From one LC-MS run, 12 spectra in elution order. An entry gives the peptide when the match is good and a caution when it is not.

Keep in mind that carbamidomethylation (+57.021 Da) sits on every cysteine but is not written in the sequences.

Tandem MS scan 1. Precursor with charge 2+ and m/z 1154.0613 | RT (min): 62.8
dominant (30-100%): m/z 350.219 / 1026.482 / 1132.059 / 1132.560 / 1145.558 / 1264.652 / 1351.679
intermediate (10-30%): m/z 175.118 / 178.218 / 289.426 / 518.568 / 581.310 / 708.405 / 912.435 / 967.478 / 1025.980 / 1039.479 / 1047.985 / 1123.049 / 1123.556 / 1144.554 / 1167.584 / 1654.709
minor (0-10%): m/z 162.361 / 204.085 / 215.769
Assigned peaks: {"y_1 +R": 175.118, "y_6": 708.405, "y_9 +GSD": 967.478, "y_11 +SL": 1167.584, "y_12 +P": 1264.652, "y_13 +S": 1351.679, "b_3 +LVH": 350.219, "b_6 +SGS": 581.310, "p-NH3^2+": 1144.554}
Proposed sequence: LVHSGSGCRSPSLGSDLTFATR picked at isotope +2, probability 0.90

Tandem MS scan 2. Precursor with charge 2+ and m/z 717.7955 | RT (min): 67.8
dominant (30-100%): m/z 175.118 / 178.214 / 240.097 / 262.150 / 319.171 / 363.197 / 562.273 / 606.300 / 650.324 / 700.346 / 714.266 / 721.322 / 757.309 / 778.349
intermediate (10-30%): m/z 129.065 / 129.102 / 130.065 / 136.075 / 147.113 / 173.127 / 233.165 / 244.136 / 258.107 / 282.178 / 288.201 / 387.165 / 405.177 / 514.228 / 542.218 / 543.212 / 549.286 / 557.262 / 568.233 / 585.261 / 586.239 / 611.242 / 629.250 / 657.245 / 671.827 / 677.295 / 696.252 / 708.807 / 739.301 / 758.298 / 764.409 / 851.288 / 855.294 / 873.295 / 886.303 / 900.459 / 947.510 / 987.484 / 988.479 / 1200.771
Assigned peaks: {"y_1 +R": 175.118, "y_2 +S": 262.150, "y_3 +T": 363.197, "y_4 +W": 549.286, "y_5 +G": 606.300, "y_6 +D": 721.322, "y_7 +G": 778.349, "b_2 +EQ": 258.107, "b_3 +F": 405.177, "b_5 +LD(+23.96)": 657.245, "b_6 +G": 714.266, "b_8 +DG": 886.303, "y_2-H2O": 244.136, "b_2-H2O": 240.097, "b_3-H2O": 387.165, "b_6-H2O": 696.252, "a_5": 629.250}
Proposed sequence: EQFLDGDGWTSR plus an aluminium ion in place of three protons (+23.958 Da), site not determined, probability 0.90

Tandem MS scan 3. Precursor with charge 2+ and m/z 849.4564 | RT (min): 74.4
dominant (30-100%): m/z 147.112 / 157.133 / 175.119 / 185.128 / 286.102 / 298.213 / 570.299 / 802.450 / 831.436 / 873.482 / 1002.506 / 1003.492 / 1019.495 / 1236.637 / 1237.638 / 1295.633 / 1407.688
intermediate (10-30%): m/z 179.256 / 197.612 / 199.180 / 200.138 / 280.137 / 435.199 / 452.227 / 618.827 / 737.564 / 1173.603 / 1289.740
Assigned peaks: {"y_1 +K": 147.112, "y_7": 802.450, "y_8 +A": 873.482, "y_10^2+ +HE": 570.299, "y_11 +P": 1236.637, "y_11^2+": 618.827, "b_2 +AI": 185.128, "b_3 +L": 298.213, "y_2-H2O": 200.138, "a_2": 157.133, "int(PHEA)": 435.199, "y_11 iso1": 1237.638}
Proposed sequence: AILYPHEAPSWTLAK picked at isotope +1, probability 0.99

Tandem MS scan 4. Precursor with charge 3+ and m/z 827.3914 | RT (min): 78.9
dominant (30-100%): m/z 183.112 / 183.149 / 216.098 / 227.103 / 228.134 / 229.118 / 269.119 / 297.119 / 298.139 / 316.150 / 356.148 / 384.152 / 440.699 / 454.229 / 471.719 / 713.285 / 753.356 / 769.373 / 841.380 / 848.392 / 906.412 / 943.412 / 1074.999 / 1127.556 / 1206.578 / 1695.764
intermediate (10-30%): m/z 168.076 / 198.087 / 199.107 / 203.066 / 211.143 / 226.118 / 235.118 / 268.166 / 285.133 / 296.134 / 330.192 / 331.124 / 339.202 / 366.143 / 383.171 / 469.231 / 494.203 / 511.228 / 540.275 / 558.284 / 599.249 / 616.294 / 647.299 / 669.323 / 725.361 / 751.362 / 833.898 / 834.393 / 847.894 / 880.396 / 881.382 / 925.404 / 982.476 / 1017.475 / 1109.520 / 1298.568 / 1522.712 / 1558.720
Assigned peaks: {"b_10^2+": 471.719, "b_16^2+": 847.894, "y_2-H2O": 228.134, "y_2-NH3": 229.118, "y_3-NH3": 316.150, "y_8-NH3": 769.373, "y_20-H2O^2+": 1074.999, "b_2-H2O": 168.076, "b_4-H2O": 296.134, "b_4-NH3": 297.119, "b_5-H2O": 383.171, "b_5-NH3": 384.152, "b_6-H2O": 511.228, "b_7-NH3": 599.249, "b_8-H2O": 713.285, "b_9-H2O": 841.380, "b_10-NH3": 925.404, "b_22-NH3^2+": 1109.520, "int(GAS-H2O)": 198.087, "int(GAS)": 216.098, "int(PLG)": 268.166, "int(QSD)": 331.124, "int(PLGA)": 339.202, "int(PEE)": 356.148, "int(PLGAD)": 454.229, "int(PEEL)": 469.231, "int(PEELF)": 616.294, "int(PEELFH)": 753.356, "b_16^2+ iso1": 848.392}
Proposed sequence: QGGASQSDKT(-18.01)PEELFHPLGADSQV, probability 0.15 or QGGASQSD(-18.01)KTPEELFHPLGADSQV, probability 0.15
The peaks do not settle the modification site.

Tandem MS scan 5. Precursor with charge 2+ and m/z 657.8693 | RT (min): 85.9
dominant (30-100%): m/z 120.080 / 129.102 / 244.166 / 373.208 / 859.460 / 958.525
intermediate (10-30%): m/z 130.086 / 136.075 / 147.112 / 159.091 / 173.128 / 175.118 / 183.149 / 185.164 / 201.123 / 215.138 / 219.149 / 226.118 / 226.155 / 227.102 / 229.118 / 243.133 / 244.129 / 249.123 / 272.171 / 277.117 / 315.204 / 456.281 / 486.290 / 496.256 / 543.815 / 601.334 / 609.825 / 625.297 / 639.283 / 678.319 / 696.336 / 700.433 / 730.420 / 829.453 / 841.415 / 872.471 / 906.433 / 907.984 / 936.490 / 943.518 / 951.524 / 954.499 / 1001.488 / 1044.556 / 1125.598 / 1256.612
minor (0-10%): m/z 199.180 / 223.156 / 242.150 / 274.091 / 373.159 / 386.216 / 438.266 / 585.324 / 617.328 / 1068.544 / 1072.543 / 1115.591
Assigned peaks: {"y_1 +K": 147.112, "y_3 +PE": 373.208, "y_4 +L": 486.290, "y_5 +M": 617.328, "y_6 +L": 730.420, "y_7 +E": 859.460, "y_8 +V": 958.525, "y_9^2+ +K": 543.815, "y_10^2+ +D": 601.334, "b_2 +LD": 229.118, "b_4 +KV": 456.281, "b_5 +E": 585.324, "b_7 +LM": 829.453, "y_1-H2O": 129.102, "y_1-NH3": 130.086, "b_4-H2O": 438.266, "a_2": 201.123}
Proposed sequence: LDKVELMLPEK, probability 0.99

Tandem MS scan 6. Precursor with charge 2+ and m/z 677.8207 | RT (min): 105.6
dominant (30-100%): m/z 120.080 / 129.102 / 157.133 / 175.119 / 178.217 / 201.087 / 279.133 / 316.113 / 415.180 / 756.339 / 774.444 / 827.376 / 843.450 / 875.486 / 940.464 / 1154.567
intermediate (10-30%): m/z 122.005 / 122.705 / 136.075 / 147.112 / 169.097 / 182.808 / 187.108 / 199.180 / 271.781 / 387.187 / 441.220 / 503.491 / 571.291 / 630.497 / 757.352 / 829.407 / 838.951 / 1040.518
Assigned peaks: {"y_1 +R": 175.119, "y_3 +HE": 441.220, "y_5 +WE": 756.339, "y_6 +A": 827.376, "y_7 +L": 940.464, "y_9 +DV": 1154.567, "b_2 +AE": 201.087, "b_3 +D": 316.113, "b_4 +V": 415.180, "a_4": 387.187}
Proposed sequence: AEDVLAWEHER, probability 0.99

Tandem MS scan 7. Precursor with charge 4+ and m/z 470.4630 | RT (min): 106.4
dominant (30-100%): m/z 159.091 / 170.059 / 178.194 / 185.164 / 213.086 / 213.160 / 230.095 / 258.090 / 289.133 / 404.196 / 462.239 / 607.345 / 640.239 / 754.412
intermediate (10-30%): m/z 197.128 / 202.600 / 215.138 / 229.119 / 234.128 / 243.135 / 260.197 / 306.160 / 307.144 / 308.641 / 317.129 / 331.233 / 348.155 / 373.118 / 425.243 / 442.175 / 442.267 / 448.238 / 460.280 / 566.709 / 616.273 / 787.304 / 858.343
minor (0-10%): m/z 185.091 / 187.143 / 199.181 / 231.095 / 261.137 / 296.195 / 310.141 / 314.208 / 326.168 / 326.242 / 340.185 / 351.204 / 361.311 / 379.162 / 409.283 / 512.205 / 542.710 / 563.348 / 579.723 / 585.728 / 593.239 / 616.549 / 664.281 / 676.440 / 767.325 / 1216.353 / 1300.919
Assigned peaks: {"y_2 +CK": 307.144, "y_3 +P": 404.196, "y_3^2+": 202.600, "y_5 +PD(+23.96)": 640.239, "y_6 +F": 787.304, "y_7 +A": 858.343, "b_2 +IV": 213.160, "b_3 +I": 326.242, "y_2-H2O": 289.133, "y_10-H2O^2+": 579.723, "b_4-H2O": 409.283, "a_2": 185.164, "int(VIT-H2O)": 296.195, "int(VIT)": 314.208}
Proposed sequence: IVITEFGTCAFPDPCK plus an aluminium ion in place of three protons (+23.958 Da), site not determined, probability 0.40

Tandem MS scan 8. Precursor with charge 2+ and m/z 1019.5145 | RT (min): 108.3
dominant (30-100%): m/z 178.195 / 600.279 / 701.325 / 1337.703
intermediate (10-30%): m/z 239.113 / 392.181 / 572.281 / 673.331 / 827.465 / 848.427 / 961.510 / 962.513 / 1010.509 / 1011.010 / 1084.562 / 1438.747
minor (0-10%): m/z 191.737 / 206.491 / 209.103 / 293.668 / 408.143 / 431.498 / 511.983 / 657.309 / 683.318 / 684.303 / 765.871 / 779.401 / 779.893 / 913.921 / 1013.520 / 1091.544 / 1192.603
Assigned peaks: {"y_7": 827.465, "y_9 +AD": 1013.520, "y_10 +A": 1084.562, "y_13 +PGV": 1337.703, "y_14 +T": 1438.747, "b_3 +YDI": 392.181, "b_5 +AH": 600.279, "b_6 +T": 701.325, "y_15-H2O^2+": 779.401, "y_15-NH3^2+": 779.893, "b_6-H2O": 683.318, "b_15-H2O^2+": 765.871, "a_5": 572.281, "a_6": 673.331, "p-H2O^2+": 1010.509, "p-NH3^2+": 1011.010, "int(AH)": 209.103, "int(HT)": 239.113}
Proposed sequence: YDIAHTPGVAADLSHIETK, probability 0.90

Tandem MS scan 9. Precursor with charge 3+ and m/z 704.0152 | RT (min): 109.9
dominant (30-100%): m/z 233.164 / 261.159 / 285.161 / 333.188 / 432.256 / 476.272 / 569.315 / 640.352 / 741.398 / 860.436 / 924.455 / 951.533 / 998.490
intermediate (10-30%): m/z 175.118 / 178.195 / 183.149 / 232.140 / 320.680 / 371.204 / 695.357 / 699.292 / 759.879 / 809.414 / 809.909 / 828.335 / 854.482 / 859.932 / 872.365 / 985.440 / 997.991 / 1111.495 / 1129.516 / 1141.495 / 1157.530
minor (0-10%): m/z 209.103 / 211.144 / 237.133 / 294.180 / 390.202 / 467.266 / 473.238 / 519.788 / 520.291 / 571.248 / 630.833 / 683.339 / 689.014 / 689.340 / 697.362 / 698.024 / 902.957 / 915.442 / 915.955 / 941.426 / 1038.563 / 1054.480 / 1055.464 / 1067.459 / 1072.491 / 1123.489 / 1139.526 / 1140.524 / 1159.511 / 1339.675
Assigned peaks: {"y_1 +R": 175.118, "y_2 +G": 232.140, "y_3 +T": 333.188, "y_4 +V": 432.256, "y_5 +H": 569.315, "y_5^2+": 285.161, "y_6 +A": 640.352, "y_6^2+": 320.680, "y_7 +T": 741.398, "y_7^2+": 371.204, "y_8 +L": 854.482, "y_9 +P": 951.533, "y_9^2+": 476.272, "y_10 +S": 1038.563, "y_10^2+": 519.788, "b_2 +LF": 261.159, "b_3 +E": 390.202, "b_7": 872.365, "b_8 +L": 985.440, "b_10 +SS": 1159.511, "y_9-H2O^2+": 467.266, "b_4-H2O": 473.238, "b_10-H2O": 1141.495, "a_2": 233.164, "int(PL-CO)": 183.149, "int(AH)": 209.103, "int(PL)": 211.144, "int(HV)": 237.133, "int(PLTAH)": 520.291}
Proposed sequence: LFETVEELSSPLTAHVTGR and an aluminium ion in place of three protons (+23.958 Da), position not fixed by the fragments, probability 0.90

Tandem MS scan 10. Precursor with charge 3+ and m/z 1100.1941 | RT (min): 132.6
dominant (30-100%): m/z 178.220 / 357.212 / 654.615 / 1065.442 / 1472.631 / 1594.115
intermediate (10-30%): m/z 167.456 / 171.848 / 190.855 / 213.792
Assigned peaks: {"y_9": 1065.442, "y_12 +PYF": 1472.631, "b_4": 357.212}
Proposed sequence: ASVVIPVTGDSEGATVQLTPYFPTCGSDCIR picked at isotope +1, probability 0.60

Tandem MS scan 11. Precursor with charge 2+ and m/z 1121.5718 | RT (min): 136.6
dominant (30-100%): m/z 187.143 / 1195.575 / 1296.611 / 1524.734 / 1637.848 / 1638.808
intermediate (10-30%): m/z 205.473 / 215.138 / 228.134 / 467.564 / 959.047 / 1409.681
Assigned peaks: {"y_9": 1195.575, "y_10 +T": 1296.611, "y_11 +L": 1409.681, "y_12 +D": 1524.734, "y_13 +L": 1637.848, "b_2 +TI": 215.138, "a_2": 187.143, "int(VQ)": 228.134}
Proposed sequence: TIVQYLDLTPNQEYLFER, probability 0.90

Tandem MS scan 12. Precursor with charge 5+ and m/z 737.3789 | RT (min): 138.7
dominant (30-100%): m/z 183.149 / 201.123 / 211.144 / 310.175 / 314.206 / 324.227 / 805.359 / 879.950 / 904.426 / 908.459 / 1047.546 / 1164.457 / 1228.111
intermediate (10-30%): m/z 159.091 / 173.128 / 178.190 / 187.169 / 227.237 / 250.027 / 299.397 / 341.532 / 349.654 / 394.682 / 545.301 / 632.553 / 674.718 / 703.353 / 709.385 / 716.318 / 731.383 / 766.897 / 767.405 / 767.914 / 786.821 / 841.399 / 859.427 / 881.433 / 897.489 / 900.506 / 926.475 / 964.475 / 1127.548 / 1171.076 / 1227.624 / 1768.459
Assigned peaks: {"y_12^2+": 731.383, "y_13^2+ +A": 766.897, "y_15^2+ +PE": 879.950, "y_16^2+ +G": 908.459, "y_19^2+ +YFQ": 1127.548, "y_20^2+ +S": 1171.076, "y_24^3+": 926.475, "b_9": 805.359, "b_10 +V": 904.426, "b_13 +PLL": 1227.624, "b_8-H2O": 716.318, "b_25-H2O^2+": 1228.111, "int(LLS)": 314.206, "int(PLL)": 324.227, "y_13^2+ iso1": 767.405, "y_13^2+ iso2": 767.914}
Proposed sequence: HNPGGPSSAVPLLLSYFQGPEAGPVHLFTTYDRR picked at isotope +2, probability 0.90

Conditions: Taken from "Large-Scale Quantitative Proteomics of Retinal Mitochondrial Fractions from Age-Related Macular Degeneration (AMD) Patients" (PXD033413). Sample species: Homo sapiens. Sample details: material: retinal pigment epithelium, organelle-enriched fraction; clinical group: early AMD (Minnesota Grading System stage 2). Digestion: trypsin. Spectrometer: Orbitrap Fusion Lumos.